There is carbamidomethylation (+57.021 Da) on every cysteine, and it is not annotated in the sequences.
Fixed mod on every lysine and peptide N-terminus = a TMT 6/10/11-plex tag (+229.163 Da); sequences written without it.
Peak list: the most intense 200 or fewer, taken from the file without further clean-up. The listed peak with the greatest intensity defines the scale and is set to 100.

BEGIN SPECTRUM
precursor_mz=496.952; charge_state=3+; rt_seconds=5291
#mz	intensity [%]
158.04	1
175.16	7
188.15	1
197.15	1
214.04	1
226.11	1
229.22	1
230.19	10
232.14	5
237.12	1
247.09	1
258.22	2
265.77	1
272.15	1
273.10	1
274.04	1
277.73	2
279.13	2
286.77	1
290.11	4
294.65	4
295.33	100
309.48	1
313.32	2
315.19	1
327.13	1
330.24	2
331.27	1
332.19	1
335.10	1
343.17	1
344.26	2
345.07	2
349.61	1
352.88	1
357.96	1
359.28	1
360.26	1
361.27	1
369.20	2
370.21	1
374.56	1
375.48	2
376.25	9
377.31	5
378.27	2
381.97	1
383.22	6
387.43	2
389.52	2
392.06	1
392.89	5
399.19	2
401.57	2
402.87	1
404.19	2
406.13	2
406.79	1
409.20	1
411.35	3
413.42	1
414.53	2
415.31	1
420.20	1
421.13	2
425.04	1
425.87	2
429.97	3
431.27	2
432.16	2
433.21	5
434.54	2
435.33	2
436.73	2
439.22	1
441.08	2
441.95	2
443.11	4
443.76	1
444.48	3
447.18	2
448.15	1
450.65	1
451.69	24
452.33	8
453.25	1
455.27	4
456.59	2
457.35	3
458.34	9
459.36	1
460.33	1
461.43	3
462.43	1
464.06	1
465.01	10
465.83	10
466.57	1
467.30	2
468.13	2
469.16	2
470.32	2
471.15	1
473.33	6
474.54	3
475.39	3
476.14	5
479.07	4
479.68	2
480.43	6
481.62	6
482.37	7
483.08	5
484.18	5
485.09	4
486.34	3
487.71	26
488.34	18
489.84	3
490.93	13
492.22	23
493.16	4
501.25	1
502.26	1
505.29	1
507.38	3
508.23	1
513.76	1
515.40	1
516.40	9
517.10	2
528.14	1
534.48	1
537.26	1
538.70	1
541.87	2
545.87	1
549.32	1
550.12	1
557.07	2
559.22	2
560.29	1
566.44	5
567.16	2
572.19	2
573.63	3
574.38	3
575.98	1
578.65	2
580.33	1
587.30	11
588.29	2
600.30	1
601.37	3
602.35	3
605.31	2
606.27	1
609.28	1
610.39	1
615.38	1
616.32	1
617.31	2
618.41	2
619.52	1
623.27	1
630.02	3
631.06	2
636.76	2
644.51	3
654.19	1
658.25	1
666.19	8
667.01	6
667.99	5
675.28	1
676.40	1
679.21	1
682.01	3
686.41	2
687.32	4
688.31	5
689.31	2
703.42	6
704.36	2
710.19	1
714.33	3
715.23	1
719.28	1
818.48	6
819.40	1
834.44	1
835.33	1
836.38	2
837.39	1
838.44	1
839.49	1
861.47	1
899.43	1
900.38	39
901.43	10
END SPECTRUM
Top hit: LDETPDGRK (confidence 0.99)
Modifications: only the fixed ones
Monoisotopic mass: 1487.8350 Da
Cleavages seen: 5 of 8
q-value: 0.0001
Protein: Glycerol-3-phosphate acyltransferase 1, mitochondrial (Gpam, P97564)
Protein positions: 280-288
Species: Rattus norvegicus
Annotation:
295.33: y3++
376.25: y1+
451.69: y6++
458.34: b2+
459.36: b2+ isotope
490.93: precursor-H2O+++
516.40: y7++
587.30: b3+
588.29: b3+ isotope
688.31: b4+
689.31: b4+ isotope
900.38: b6+
901.43: b6+ isotope

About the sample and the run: Source species: Rattus norvegicus. Recorded for this sample: strain: Han Wistar (RjHan:WI); time: 12 weeks on diet; diet: CDAA and CSAA animals mixed in one TMT plex. Proteins were digested with trypsin. Fragment spectra were generated by CID and measured on Orbitrap Fusion Lumos. The fragment scans are low resolution (about ±0.5 m/z).